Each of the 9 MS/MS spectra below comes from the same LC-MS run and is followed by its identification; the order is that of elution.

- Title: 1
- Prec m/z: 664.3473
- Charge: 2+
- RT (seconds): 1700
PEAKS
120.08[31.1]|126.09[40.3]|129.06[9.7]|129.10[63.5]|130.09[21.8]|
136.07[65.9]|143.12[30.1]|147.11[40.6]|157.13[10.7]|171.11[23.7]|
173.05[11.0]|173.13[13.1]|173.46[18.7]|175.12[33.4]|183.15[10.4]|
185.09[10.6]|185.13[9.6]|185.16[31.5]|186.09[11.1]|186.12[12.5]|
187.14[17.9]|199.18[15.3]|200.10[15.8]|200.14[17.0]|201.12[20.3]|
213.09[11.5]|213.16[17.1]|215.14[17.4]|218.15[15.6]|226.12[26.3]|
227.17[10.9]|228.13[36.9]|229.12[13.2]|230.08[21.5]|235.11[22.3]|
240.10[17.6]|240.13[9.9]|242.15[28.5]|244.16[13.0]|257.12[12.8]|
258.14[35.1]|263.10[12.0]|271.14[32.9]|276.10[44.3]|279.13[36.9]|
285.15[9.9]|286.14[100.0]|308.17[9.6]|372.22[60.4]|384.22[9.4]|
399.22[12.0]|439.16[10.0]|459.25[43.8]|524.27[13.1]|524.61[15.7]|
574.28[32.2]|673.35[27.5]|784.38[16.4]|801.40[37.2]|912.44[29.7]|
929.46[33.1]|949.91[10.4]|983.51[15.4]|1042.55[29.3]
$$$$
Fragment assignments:
129.10	y1-H2O
130.09	y1-NH3
147.11	y1
258.14	a3
286.14	b3
372.22	y3
399.22	b4
459.25	y4
574.28	y5
673.35	y6
784.38	y7-NH3
801.40	y7
912.44	y8-NH3
929.46	y8
1042.55	y9
Match: EGVLQQVDSPQK (0.98)
PTMs: none
Chemical formula: C56H94N16O21
Residues whose order the peaks leave open: E1-V3, P10-Q11

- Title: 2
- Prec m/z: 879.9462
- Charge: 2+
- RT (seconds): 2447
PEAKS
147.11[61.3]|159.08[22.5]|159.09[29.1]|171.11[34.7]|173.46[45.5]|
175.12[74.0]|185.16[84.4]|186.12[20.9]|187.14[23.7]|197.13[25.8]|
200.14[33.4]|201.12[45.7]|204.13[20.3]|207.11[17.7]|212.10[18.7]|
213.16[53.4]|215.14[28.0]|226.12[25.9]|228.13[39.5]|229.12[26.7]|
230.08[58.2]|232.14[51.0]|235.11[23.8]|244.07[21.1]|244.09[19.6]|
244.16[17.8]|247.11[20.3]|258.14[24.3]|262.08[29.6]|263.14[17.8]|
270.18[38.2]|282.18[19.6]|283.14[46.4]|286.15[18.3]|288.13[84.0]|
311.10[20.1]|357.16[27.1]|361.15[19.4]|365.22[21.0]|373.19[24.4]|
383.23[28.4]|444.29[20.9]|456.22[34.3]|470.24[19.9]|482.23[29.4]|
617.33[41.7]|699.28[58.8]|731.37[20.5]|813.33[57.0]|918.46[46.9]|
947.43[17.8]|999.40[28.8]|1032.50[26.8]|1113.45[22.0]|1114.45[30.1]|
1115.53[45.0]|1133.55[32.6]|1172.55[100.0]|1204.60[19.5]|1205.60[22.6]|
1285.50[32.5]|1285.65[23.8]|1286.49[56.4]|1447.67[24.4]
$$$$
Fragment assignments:
147.11	y1
185.16	a2
213.16	b2
226.12	internal GPA
361.15	internal VC[Carbamidomethyl]T
373.19	b3
456.22	b4-H2O
617.33	y5
731.37	y6
1115.53	y10
1172.55	y11
Match: IVC[Carbamidomethyl]TIGPASENPEMIK (0.99)
PTMs: carbamidomethylation on C3
Chemical formula: C75H127N19O25S2
Residues whose order the peaks leave open: I1-V2, T4-I5, P7-E10, P12-I15

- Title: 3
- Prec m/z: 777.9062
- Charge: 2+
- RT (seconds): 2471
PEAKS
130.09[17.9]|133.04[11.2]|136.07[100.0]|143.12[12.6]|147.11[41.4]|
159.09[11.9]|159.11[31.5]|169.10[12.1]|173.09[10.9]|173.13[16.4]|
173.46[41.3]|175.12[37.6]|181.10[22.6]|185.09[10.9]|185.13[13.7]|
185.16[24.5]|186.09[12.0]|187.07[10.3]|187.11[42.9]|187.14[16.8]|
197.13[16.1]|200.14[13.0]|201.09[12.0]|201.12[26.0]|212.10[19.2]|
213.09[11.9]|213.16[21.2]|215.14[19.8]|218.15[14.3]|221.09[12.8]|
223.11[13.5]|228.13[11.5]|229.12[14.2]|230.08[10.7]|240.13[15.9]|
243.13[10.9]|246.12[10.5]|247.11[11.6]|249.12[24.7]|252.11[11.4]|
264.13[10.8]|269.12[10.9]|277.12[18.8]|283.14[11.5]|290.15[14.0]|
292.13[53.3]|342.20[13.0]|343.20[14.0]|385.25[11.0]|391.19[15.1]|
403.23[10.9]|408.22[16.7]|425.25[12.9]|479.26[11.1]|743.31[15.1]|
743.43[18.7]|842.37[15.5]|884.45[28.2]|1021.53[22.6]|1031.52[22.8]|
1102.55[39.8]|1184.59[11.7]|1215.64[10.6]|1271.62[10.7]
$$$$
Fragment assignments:
175.12	y1
269.12	b3
343.20	y3
884.45	y9
1031.52	y10
1102.55	y11
1215.64	y12
Match: GPNALAFGADQVAPAR (0.90)
PTMs: none
Chemical formula: C68H107N21O21
Residues whose order the peaks leave open: G1-N3, G8-A13, P14-A15

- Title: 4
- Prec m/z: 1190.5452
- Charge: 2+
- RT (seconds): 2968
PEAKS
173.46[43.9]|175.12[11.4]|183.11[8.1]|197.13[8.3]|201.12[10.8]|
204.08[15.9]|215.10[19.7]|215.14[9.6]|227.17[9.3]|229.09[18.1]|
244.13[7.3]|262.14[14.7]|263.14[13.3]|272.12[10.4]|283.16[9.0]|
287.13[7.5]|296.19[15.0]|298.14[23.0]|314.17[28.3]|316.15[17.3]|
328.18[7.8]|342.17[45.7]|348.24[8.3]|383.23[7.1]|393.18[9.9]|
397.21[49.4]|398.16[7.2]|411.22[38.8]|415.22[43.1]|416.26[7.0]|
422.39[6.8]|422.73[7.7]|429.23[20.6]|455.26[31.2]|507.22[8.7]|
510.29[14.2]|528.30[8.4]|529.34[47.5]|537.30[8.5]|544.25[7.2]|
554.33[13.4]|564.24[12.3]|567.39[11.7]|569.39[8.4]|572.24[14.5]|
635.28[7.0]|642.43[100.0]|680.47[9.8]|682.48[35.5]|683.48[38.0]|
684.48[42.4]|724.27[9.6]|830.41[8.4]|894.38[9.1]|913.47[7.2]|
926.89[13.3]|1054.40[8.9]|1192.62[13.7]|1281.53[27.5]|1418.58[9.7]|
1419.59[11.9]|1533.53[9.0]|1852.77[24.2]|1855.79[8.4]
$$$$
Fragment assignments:
215.10	b2
244.13	y2-H2O
262.14	y2
272.12	internal PSS
298.14	internal DVT-H2O
314.17	b3
316.15	internal DVT
393.18	y3
397.21	b4-H2O
415.22	b4
429.23	internal DVTL
507.22	y4
510.29	b5-H2O
528.30	b5
564.24	y5
572.24	internal PSSYH
724.27	y6
894.38	y8
926.89	y17 2+
1054.40	y9
1281.53	y12
1418.58	y13
1419.59	y13 M+1
1852.77	y17
Match: VDVTLPSSYHGAVC[Carbamidomethyl]GLC[Carbamidomethyl]GNMDK (0.99)
PTMs: carbamidomethylation on C14 and carbamidomethylation on C17
Chemical formula: C99H158N28O34S3
Residues whose order the peaks leave open: V1-D2, P6-Y9, G11-V13, G15-L16, D21-K22

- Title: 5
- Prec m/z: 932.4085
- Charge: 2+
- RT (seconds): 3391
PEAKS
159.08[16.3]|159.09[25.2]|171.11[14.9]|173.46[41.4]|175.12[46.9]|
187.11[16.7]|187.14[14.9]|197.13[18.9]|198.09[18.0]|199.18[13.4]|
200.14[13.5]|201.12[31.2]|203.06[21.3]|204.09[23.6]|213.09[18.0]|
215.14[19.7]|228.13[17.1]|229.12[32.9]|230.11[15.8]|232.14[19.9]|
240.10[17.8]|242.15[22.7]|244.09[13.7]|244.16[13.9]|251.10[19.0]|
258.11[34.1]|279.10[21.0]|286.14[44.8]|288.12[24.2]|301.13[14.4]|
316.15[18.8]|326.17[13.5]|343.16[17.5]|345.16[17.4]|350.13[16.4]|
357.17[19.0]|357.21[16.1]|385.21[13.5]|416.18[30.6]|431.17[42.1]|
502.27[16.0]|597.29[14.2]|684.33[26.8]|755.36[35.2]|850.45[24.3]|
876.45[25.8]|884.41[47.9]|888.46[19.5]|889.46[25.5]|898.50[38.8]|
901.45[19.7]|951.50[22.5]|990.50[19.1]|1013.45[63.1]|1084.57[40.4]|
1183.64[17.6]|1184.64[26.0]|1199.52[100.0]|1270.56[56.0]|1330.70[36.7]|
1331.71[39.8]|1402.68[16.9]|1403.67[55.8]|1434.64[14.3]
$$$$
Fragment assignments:
159.09	imm. W
175.12	y1
203.06	b2
232.14	y2
288.12	internal EAS
316.15	b3
350.13	internal DYA
431.17	b4
597.29	y5
684.33	y6
755.36	y7
884.41	y8
1013.45	y9
1199.52	y10
1270.56	y11
Match: SDIDYAWEEASTTYGR (0.99)
PTMs: none
Chemical formula: C81H114N20O31
Residues whose order the peaks leave open: S1-D2, T12-Y14

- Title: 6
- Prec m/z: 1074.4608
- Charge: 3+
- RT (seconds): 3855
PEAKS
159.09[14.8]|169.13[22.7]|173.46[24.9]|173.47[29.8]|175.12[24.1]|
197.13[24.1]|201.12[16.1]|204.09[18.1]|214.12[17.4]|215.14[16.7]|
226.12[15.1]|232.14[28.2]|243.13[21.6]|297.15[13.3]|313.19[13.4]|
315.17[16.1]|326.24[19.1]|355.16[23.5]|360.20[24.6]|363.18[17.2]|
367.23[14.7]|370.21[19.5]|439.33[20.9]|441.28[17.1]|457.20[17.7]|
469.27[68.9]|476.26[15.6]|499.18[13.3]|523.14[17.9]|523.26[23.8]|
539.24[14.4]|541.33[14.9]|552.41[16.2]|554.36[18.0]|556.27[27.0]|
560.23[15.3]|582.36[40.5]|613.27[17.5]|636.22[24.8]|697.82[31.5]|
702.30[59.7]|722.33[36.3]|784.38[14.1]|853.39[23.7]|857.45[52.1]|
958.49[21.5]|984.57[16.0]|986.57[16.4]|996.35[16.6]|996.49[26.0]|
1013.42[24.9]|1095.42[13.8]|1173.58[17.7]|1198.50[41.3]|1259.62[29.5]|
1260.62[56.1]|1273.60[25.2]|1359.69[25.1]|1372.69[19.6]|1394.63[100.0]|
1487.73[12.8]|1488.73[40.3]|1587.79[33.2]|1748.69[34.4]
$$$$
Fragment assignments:
175.12	y1
232.14	y2
360.20	y3
523.26	y4
697.82	y12 2+
853.39	y7
996.35	b9
1013.42	y8
1095.42	b10
1198.50	y10
1394.63	y12
Match: EGC[Carbamidomethyl]VC[Carbamidomethyl]DAGFVLSGDTC[Carbamidomethyl]VPVGQC[Carbamidomethyl]GC[Carbamidomethyl]LYQGR (0.90)
PTMs: carbamidomethylation on C3, carbamidomethylation on C5, carbamidomethylation on C16, carbamidomethylation on C22 and carbamidomethylation on C24
Chemical formula: C131H205N39O46S5
Residues whose order the peaks leave open: E1-F9, L11-V17, P18-V19, G20-Q21, G23-L25

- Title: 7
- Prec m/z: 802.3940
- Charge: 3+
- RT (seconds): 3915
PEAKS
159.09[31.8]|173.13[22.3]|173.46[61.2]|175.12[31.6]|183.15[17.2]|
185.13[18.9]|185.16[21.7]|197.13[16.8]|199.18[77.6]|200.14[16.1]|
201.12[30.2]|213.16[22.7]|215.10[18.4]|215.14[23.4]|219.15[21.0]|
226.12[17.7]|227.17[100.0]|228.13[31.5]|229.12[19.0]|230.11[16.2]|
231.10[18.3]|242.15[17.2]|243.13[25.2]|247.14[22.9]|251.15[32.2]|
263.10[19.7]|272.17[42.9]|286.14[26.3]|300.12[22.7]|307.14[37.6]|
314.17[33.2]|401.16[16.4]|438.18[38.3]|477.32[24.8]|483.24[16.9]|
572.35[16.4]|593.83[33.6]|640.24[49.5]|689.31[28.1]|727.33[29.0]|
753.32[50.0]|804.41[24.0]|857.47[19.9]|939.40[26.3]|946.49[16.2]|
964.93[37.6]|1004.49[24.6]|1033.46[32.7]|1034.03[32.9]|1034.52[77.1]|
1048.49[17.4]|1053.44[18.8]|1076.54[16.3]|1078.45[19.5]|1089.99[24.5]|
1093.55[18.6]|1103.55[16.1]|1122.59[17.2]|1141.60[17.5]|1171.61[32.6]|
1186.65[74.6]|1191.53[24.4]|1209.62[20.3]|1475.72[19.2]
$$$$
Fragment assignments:
159.09	imm. W
199.18	a2
227.17	b2
307.14	y2
438.18	y3
477.32	b4
640.24	y5
689.31	y17 3+
753.32	y6
939.40	y7
964.93	y16 2+
1033.46	y17 2+
1053.44	y8
1089.99	y18 2+
Match: IIIHGFIDKGEENWLSDMC[Carbamidomethyl]K (0.90)
PTMs: carbamidomethylation on C19
Chemical formula: C107H165N27O32S2
Residues whose order the peaks leave open: G5-E12, S16-D17, C19-K20

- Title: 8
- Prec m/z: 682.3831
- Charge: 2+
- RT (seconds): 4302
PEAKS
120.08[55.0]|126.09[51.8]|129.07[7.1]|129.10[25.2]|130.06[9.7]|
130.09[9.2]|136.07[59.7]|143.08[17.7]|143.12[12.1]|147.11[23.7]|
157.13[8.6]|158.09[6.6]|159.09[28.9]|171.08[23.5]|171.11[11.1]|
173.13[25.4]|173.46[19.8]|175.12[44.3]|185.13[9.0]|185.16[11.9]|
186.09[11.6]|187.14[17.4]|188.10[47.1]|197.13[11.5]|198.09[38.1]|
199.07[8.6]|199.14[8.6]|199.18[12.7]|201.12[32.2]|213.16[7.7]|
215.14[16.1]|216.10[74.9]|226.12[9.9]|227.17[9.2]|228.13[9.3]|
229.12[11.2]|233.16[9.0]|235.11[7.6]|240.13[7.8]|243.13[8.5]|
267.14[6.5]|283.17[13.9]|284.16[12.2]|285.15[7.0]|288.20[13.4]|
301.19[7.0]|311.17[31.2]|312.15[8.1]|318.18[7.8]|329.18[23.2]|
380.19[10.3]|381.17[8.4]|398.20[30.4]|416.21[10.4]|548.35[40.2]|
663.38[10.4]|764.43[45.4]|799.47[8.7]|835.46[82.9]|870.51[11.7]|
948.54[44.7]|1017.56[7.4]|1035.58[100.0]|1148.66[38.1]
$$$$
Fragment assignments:
120.08	imm. F
157.13	internal LA-CO
158.09	y1-NH3
173.13	internal LS-CO
175.12	y1
185.13	internal LA
187.14	internal TL-CO
188.10	a2
197.13	internal TL-H2O
198.09	b2-H2O
199.07	b2-NH3
199.18	internal II-CO
201.12	internal LS
215.14	internal TL
216.10	b2
227.17	internal II
288.20	y2
301.19	a3
311.17	b3-H2O
312.15	b3-NH3
329.18	b3
398.20	b4-H2O
416.21	b4
548.35	y4
663.38	y5
764.43	y6
835.46	y7
948.54	y8
1017.56	y9-H2O
1035.58	y9
1148.66	y10
Match: NTLSLATDFIIR (0.99)
PTMs: none
Chemical formula: C61H102N16O19
Residues whose order the peaks leave open: N1-T2, F9-I10

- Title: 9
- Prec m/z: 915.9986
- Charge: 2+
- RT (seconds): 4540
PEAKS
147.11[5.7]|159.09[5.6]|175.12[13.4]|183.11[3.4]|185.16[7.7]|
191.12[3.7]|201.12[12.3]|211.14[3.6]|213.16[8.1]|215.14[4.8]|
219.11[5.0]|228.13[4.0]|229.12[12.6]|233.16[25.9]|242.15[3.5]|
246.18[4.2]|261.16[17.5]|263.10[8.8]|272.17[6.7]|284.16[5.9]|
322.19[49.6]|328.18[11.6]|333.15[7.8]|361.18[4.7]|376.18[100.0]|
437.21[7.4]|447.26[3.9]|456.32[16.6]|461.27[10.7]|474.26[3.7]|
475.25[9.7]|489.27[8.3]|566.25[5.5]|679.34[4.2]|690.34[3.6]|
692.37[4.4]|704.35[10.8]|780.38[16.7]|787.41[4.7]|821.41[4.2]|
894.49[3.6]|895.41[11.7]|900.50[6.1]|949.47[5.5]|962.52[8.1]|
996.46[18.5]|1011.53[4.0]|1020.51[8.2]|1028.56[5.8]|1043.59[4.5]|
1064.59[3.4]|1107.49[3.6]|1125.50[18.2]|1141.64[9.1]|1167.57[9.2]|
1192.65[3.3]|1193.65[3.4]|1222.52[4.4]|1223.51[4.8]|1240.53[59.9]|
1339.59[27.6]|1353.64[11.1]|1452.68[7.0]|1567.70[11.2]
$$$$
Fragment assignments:
147.11	y1
246.18	y2
456.32	y4
690.34	b6
787.41	y7
900.50	y8
1011.53	y9-NH3
1028.56	y9
1141.64	y10
Match: IGYENLLQLTDDPLVK (0.90)
PTMs: none
Chemical formula: C83H135N19O27
Residues whose order the peaks leave open: I1-L6, T10-D12, P13-L14

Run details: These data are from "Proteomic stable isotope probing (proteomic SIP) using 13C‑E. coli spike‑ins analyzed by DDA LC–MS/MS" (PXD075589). Sample conditions: organism: mouse gut microbiome with Escherichia coli spike-in; material: feces peptides spiked with E. coli peptides; treatment: 13C-labeled E. coli peptide spike-in; dose: 50 atom% 13C. The peptides come from proteins digested with trypsin. The instrument in this experiment was Orbitrap Fusion; ions were fragmented by HCD.